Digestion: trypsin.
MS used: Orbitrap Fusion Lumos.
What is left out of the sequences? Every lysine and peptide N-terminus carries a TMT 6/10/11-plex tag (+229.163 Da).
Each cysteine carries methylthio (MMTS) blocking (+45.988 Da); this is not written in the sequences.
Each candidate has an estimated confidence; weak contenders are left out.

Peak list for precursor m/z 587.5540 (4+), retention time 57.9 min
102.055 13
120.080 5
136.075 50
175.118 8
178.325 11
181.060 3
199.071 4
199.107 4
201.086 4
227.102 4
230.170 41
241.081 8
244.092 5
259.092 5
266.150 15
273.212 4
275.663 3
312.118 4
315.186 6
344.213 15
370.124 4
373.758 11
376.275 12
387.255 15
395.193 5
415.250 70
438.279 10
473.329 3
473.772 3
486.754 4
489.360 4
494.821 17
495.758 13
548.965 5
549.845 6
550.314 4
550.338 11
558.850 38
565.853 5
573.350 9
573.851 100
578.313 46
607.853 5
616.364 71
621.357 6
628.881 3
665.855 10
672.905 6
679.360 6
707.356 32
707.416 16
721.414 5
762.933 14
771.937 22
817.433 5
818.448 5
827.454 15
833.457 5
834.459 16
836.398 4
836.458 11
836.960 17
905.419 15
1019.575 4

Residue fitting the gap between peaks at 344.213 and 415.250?
Difference 71.037, in line with alanine (A) (residue mass 71.037).

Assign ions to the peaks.
102.055: imm E, 136.075: imm Y, 175.118: y1, 230.170: tag ion, 241.081: internal EE-H2O, 244.092: internal DQ, 259.092: internal EE, 344.213: b1, 373.758: y4++, 387.255: a2, 415.250: b2, 438.279: y5++, 494.821: y6++, 549.845: y7-H2O++, 550.314: a3, 550.338: y7-NH3++, 558.850: y7++, 578.313: b3, 607.853: y8-NH3++, 616.364: y8++, 672.905: y9++, 679.360: a4, 707.356: b4, 707.416: y10-H3PO4++, 771.937: y11-H3PO4++, 836.398: b5, 836.458: y12-H3PO4++, 836.960: y12-H3PO4++ M+1, 905.419: b6-H3PO4

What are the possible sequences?
NAYEES[Phospho]LDQLETLKR, secure

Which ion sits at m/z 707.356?
m/z 707.356 is b4: the first 4 residues (NAYE), charge 1+.

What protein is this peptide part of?
Myosin-2 (Myh2, G3UW82), residues 1493 to 1507; the same sequence is also encoded elsewhere (other genes: 1).

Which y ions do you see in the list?
y1, y4, y5, y6, y7, y8 and y9.